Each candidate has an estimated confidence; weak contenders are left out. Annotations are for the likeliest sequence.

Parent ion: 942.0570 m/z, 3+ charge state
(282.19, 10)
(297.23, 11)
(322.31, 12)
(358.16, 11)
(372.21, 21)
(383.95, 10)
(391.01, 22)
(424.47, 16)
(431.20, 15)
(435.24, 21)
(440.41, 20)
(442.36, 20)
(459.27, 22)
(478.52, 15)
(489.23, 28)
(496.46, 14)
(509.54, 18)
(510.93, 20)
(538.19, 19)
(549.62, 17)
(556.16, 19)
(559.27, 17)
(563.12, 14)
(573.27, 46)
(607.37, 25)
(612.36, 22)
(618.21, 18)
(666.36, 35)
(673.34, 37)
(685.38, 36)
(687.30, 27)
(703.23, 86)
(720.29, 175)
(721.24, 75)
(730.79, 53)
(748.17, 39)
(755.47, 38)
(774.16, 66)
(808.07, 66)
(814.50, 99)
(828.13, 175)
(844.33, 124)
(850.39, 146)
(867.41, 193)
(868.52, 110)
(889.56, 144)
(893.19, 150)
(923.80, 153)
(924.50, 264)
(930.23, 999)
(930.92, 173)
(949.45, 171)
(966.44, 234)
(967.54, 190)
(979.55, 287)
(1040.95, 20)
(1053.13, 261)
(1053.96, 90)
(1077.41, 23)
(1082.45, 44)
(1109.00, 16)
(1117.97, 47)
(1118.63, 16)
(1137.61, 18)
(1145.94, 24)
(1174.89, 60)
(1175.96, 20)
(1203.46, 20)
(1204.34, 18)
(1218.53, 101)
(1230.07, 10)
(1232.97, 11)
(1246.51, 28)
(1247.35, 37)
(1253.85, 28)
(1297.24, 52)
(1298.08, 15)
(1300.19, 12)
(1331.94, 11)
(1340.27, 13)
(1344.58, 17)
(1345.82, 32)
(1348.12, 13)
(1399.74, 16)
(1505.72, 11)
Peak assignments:
| m/z | ion |
|---|---|
| 573.27 | y4+ |
| 687.30 | y5+ +N |
| 774.16 | y13++ |
| 930.23 | y16++ +PNT |
| 979.55 | y17++ +V |
| 1053.13 | y18++ +F |
| 1145.94 | y19++ +E(cam) |
| 1246.51 | y21++ +SN |
| 720.29 | b7+ |
| 867.41 | b8+ +F |
| 966.44 | b9+ +V |
| 703.23 | b7-NH3+ |
| 850.39 | b8-NH3+ |
| 949.45 | b9-NH3+ |
| 721.24 | b7+ 13C |
| 868.52 | b8+ 13C |
Best hit: SSSASNE(cam)FVPNTSDNNNNSNNHNM(ox)R (0.45); alternatively (cam)-SSSASNEFVPNTSDNNNNSNNHNM(ox)R (0.15)
Measured neutral mass: 2823.149 Da

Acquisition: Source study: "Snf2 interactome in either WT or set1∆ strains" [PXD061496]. The sample material stems from Saccharomyces cerevisiae. Sample conditions: material: Snf2-GFP affinity purification; extract: GFP nanobody pull-down, in-gel trypsin digest. enzyme=trypsin. The instrument used was Orbitrap Fusion. Expect fragment mass errors of up to 0.5 m/z.